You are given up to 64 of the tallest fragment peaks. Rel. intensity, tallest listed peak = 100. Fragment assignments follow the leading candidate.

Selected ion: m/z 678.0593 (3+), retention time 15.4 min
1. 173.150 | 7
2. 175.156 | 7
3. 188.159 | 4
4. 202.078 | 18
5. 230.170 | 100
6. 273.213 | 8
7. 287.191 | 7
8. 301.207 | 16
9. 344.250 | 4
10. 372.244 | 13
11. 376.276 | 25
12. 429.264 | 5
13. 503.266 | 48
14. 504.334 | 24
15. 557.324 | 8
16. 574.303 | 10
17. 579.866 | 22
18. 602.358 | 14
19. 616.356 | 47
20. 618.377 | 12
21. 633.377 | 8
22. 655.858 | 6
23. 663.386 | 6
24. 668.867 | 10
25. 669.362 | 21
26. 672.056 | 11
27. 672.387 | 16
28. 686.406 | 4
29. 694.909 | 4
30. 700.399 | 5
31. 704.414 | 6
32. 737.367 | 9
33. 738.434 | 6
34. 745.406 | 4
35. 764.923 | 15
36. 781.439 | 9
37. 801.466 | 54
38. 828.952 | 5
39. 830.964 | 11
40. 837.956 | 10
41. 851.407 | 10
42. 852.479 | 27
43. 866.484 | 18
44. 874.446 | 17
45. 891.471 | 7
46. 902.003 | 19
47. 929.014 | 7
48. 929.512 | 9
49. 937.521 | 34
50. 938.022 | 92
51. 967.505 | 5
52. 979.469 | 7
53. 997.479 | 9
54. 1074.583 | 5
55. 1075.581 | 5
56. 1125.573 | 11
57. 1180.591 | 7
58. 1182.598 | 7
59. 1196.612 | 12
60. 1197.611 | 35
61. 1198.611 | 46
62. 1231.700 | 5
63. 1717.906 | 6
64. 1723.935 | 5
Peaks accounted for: 376.28 [y1 +K[TMT6plex]], 504.33 [y2 +Q], 633.38 [y3 +E], 704.41 [y4 +A], 801.47 [y5 +P], 579.87 [y6++ +K[TMT6plex]], 694.91 [y8++ +TE], 830.96 [y11++ +GQS], 866.48 [y12++ +A], 301.21 [b1 +[TMT6plex]-A], 372.24 [b2 +A], 429.26 [b3 +G], 557.32 [b4 +Q], 745.41 [b6 +ST], 874.45 [b7 +E], 1231.70 [b8 +K[TMT6plex]], 616.36 [b8++], 700.40 [b10++ +PA], 764.92 [b11++ +E], 828.95 [b12++ +Q], 686.41 [y4-H2O], 273.21 [a1], 344.25 [a2], 672.06 [parent-H2O+++], 672.39 [parent-NH3+++], 230.17 [cleaved tag]
Top hit: [TMT6plex]-AAGQSTEK[TMT6plex]PAEQK[TMT6plex] [99%]
Elemental formula: C79[13C]12H153N20[15N]3O28; Monoisotopic mass: 2031.1569 Da; Share of listed intensity explained: 44%; Cleavages seen: 12 of 12; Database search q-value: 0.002; Order not shown by the fragments: none

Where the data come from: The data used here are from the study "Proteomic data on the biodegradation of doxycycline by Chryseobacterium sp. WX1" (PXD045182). Sampled organism(s): Chryseobacterium sp. P567. Digestion protease: trypsin. These are HCD spectra acquired on Orbitrap Exploris 480.